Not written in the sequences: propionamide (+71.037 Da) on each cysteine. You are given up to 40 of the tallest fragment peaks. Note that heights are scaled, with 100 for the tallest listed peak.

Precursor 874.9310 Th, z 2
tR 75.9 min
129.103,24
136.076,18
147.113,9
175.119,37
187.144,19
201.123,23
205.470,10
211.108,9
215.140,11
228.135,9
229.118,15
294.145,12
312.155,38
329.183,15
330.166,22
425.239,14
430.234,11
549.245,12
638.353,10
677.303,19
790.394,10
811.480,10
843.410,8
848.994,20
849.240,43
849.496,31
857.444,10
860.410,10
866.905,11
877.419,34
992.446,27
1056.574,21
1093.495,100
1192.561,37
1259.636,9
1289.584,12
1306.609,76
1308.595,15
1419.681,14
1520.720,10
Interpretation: EVTINVTDSIQQMDR
How sure: 0.99
Not ruled out: nothing close
Mass error: +3.6 ppm | Cleavages seen: 11 of 14 | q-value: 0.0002 | Protein match: Brain and acute leukemia cytoplasmic protein (BAALC, Q8WXS3) | Residues: 121-135 | Taxon: Homo sapiens | Measured neutral mass: 1747.847 Da | Residues the ladder does not order: E1-V2, Q12-D14
Ion assignments:
ion	m/z
y(1)	175.119
TI-CO internal	187.144
a(2)	201.123
b(2)-H2O	211.108
TI internal	215.140
IN internal	228.135
b(2)	229.118
b(3)-H2O	312.155
TIN internal	329.183
b(3)	330.166
b(4)-H2O	425.239
y(4)	549.245
b(6)-H2O	638.353
y(5)	677.303
y(6)	790.394
y(7)	877.419
y(8)	992.446
y(9)	1093.495
y(10)	1192.561
y(11)-NH3	1289.584
y(11)	1306.609
y(12)	1419.681

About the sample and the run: The biological source of the sample is Homo sapiens. Sample conditions: material: anti-Flag immunoprecipitate from whole-cell lysate; extract: Flag affinity pull-down, SDS-PAGE gel bands. Enzyme: trypsin. The instrument was Q Exactive HF, and the fragmentation method was HCD.